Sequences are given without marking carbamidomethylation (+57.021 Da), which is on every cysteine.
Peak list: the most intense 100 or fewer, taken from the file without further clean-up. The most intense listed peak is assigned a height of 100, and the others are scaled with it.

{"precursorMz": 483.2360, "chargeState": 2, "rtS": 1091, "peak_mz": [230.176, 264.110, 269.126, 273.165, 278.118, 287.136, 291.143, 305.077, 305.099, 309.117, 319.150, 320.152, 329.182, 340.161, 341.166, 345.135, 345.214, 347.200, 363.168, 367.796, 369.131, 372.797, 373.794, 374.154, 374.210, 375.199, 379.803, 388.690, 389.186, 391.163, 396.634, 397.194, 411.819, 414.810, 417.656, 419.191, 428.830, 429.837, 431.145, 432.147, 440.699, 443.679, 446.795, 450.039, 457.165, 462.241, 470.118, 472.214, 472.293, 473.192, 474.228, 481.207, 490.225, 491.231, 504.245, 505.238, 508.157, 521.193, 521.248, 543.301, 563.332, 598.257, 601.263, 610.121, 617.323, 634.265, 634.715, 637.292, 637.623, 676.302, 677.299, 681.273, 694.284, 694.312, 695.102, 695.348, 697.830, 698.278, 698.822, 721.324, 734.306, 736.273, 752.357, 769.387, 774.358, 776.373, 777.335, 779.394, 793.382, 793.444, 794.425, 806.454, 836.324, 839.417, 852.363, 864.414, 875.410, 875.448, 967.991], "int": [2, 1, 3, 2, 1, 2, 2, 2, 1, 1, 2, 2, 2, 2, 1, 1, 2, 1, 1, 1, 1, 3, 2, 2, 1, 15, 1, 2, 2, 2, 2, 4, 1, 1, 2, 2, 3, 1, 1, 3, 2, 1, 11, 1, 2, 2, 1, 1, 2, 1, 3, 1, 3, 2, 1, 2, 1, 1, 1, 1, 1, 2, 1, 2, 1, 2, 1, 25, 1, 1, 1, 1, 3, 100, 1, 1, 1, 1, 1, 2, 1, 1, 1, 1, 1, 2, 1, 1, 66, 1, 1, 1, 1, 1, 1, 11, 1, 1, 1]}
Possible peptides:
  TAVGFDAER (0.99)
Modifications: none
Molecular formula: C41H64N12O15
Explained intensity: 67%
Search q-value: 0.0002
Protein match: Flagellar M-ring protein (fliF, Q04954)
Protein positions: 371-379
Assignments: 375.199 [y3], 490.225 [y4], 637.292 [y5], 319.150 [y5^2], 694.312 [y6], 793.382 [y7], 397.194 [y7^2], 864.414 [y8], 329.182 [b4], 287.136 [y2-NH3], 472.214 [y4-H2O], 473.192 [y4-NH3], 676.302 [y6-H2O], 474.228 [prec-H2O^2], 391.163 [int(GFDA)], 419.191 [int(VGFD)], 491.231 [y4 M+1], 677.299 [y6-H2O M+1]

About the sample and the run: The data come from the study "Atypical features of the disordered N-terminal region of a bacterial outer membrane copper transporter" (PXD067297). Sample origin: Caulobacter vibrioides NA1000. Caulobacter vibrioides strains with mutated or truncated PcoB (outer membrane copper transporter) and PcoA were compared by proteomics of periplasmic/outer membrane fractions. The study asks how the PcoB N-terminal domain affects PcoA and PcoB abundance and stability. The sample: strain: NA1000; medium: PYE. Digested with trypsin. Note that the instrument was timsTOF Pro.